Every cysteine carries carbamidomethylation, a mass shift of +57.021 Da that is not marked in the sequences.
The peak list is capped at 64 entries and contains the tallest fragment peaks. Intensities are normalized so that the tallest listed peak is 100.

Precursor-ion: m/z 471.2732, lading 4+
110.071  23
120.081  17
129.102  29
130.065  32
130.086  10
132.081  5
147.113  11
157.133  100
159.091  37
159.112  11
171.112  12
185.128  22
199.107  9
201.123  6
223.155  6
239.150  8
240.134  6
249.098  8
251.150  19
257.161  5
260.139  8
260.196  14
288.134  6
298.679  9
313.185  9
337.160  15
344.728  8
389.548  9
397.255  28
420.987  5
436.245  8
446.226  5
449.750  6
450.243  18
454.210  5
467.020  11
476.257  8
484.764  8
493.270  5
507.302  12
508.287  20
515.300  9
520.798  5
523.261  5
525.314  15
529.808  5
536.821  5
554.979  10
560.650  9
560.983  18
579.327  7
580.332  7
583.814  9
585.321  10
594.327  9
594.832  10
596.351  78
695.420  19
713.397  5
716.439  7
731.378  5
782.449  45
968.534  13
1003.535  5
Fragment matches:
y1+: 147.113
y2+: 260.196
y3+: 397.255
y4+: 525.314
y5+: 596.351
y5++: 298.679
y6+: 695.420
y7+: 782.449
y8+: 968.534
y8++: 484.764
y10++: 583.814
y10+++: 389.548
b2+: 185.128
b3+: 313.185
b6+: 716.439
b10++: 594.327
b15+++: 579.327
y1-H2O+: 129.102
y1-NH3+: 130.086
y4-H2O+: 507.302
y4-NH3+: 508.287
y8-NH3++: 476.257
b10-H2O++: 585.321
a2+: 157.133
p-NH3++++: 467.020
int. VA: 171.112
int. PT: 199.107
int. HL-CO: 223.155
int. HL: 251.150
int. QK: 257.161
int. TW-CO: 260.139
int. TW: 288.134
int. AQH: 337.160
int. AQHL: 450.243
immonium H: 110.071
immonium F: 120.081
immonium W: 159.091
b10++ iso1: 594.832
Best candidate: AIQKKFPTWSVAQHLK
Posterior probability: 99%
Close rivals: none
Modifications: none | Elemental formula: C89H140N24O21 | Cleavages seen: 11 of 15 | From protein: Lysozyme g-like protein 2 (LYG2, Q86SG7) | Residues: 158-173 | Stretches of unproven order: A1-I2, K4-F6, P7-T8

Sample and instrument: The origin of the sample is Homo sapiens. Digested with trypsin. Ion dissociation was performed by HCD.